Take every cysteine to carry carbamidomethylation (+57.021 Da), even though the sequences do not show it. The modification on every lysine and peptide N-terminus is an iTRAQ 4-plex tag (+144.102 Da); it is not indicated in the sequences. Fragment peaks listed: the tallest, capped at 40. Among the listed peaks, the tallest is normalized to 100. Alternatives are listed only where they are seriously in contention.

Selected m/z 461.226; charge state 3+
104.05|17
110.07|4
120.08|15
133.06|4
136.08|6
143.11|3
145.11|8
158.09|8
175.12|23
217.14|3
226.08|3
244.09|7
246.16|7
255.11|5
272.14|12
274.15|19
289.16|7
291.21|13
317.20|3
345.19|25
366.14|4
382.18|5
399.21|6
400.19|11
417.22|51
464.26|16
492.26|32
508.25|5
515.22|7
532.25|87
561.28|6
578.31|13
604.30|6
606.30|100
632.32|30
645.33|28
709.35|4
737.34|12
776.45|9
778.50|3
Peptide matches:
- EAFNMIDQNR, probability 99%
Modified residues: only the fixed ones; Intensity explained: 83%; Backbone bonds with an ion: 9 of 9; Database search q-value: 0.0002; Stretches of unproven order: none
Marked peaks:
104.05|17 "imm. M"
110.07|4 "unassigned"
120.08|15 "imm. F"
133.06|4 "unassigned"
136.08|6 "unassigned"
143.11|3 "unassigned"
145.11|8 "intact tag"
158.09|8 "y1-NH3"
175.12|23 "y1"
217.14|3 "unassigned"
226.08|3 "unassigned"
244.09|7 "int. DQ"
246.16|7 "a1"
255.11|5 "unassigned"
272.14|12 "y2-NH3"
274.15|19 "b1"
289.16|7 "y2"
291.21|13 "unassigned"
317.20|3 "a2"
345.19|25 "b2"
366.14|4 "unassigned"
382.18|5 "unassigned"
399.21|6 "y3-H2O"
400.19|11 "y3-NH3"
417.22|51 "y3"
464.26|16 "a3"
492.26|32 "b3"
508.25|5 "unassigned"
515.22|7 "y4-NH3"
532.25|87 "y4"
561.28|6 "unassigned"
578.31|13 "a4"
604.30|6 "unassigned"
606.30|100 "b4"
632.32|30 "unassigned"
645.33|28 "y5"
709.35|4 "a5"
737.34|12 "b5"
776.45|9 "unassigned"
778.50|3 "unassigned"

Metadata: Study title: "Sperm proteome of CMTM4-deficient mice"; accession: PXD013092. Organism: Mus musculus. Experimental condition: material: sperm; itraq mix: Cmtm4 knockout and wild type. Cleaved with trypsin. MS/MS acquired on Q Exactive.